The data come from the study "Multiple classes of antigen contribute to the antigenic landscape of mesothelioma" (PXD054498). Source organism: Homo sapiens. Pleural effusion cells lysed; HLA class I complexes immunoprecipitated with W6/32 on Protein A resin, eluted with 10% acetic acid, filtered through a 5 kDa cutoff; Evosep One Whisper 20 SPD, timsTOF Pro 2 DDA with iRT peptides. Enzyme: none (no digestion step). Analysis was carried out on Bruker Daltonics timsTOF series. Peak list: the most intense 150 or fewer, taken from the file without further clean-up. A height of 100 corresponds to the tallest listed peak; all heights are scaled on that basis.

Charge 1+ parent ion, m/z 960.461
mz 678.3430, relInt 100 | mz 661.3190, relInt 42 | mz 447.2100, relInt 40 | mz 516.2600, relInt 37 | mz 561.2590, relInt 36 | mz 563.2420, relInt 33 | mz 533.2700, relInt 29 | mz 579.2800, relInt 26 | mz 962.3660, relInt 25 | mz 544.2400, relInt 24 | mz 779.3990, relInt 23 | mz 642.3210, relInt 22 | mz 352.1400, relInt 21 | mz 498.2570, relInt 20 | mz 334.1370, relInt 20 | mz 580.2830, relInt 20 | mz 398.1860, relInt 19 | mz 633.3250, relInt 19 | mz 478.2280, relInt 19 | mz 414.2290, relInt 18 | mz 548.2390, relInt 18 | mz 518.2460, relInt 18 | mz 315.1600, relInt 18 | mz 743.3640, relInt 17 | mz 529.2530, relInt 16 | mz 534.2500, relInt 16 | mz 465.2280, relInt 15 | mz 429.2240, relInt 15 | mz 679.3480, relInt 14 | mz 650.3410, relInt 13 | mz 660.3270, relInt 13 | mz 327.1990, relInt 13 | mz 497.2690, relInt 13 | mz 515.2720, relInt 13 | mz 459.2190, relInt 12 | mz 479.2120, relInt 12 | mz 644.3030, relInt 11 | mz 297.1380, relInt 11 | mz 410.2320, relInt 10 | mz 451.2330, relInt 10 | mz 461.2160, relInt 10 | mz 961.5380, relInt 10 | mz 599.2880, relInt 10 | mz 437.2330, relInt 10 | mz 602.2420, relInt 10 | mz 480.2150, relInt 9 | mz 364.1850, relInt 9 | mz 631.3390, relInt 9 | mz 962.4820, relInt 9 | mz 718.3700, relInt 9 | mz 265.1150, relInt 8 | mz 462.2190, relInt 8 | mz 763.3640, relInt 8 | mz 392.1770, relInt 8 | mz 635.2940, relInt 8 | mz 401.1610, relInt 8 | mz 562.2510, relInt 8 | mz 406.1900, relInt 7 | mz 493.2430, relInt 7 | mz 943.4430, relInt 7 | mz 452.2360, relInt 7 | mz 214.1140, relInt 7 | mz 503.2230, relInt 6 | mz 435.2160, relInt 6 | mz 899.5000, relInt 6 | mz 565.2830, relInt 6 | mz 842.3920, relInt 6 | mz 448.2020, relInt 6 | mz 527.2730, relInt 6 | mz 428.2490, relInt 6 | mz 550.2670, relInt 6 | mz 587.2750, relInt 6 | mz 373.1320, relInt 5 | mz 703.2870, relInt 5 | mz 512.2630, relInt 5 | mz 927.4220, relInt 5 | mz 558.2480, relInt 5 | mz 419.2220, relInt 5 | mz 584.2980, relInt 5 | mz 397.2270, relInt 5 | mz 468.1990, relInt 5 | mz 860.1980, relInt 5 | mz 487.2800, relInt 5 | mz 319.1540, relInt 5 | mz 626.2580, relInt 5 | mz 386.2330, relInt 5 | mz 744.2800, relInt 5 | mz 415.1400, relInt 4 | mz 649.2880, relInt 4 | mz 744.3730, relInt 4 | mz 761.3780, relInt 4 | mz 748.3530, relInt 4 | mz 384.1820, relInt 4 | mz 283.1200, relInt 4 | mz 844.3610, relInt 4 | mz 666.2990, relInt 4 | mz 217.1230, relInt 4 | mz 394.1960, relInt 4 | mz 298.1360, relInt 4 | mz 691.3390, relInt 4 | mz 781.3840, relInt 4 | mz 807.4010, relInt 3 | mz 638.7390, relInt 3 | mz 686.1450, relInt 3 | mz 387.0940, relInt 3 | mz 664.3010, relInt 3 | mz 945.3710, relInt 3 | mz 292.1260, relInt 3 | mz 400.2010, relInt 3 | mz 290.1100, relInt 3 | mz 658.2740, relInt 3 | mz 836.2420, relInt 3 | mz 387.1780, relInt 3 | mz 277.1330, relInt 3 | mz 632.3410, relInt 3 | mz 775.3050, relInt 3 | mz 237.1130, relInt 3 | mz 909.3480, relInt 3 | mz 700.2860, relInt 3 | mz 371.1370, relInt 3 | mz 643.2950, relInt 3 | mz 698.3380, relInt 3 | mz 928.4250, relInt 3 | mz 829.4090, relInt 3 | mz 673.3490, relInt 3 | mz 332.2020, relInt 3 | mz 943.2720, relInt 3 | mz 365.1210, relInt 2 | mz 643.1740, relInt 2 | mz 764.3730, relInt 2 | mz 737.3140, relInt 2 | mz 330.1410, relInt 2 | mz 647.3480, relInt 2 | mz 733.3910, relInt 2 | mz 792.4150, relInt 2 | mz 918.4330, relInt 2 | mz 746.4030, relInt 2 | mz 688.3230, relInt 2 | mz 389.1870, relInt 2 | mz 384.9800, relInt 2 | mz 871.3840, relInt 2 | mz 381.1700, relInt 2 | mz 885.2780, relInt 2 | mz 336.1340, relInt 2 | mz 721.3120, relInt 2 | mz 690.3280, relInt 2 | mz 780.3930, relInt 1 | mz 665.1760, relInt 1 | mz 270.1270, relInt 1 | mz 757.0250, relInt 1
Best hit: TYSLNVTY (very strong)
Modified residues: none
Elemental formula: C44H65N9O15
Matched intensity: 37%
Cleavages seen: 6 of 7
Protein match: Filamin-A (FLNA, P21333)
Residues: 1421-1428
Order not fixed by the main ion series: T1-Y2
Interpreted peaks: 678.3430 b6, 661.3190 b6-NH3, 447.2100 b4-H2O, 561.2590 b5-H2O, 579.2800 b5, 779.3990 b7, 352.1400 b3, 580.2830 b5 iso1, 478.2280 y4-H2O, 414.2290 internal-SLNV, 315.1600 internal-SLN, 465.2280 b4, 679.3480 b6 iso1, 650.3410 a6, 660.3270 b6-H2O, 327.1990 internal-LNV, 479.2120 y4-NH3, 437.2330 a4, 364.1850 y3-H2O, 265.1150 b2, 562.2510 b5-NH3, 943.4430 precursor-NH3, 842.3920 y7-NH3, 428.2490 internal-LNVT, 761.3780 b7-H2O, 283.1200 y2, 237.1130 a2, 780.3930 b7 iso1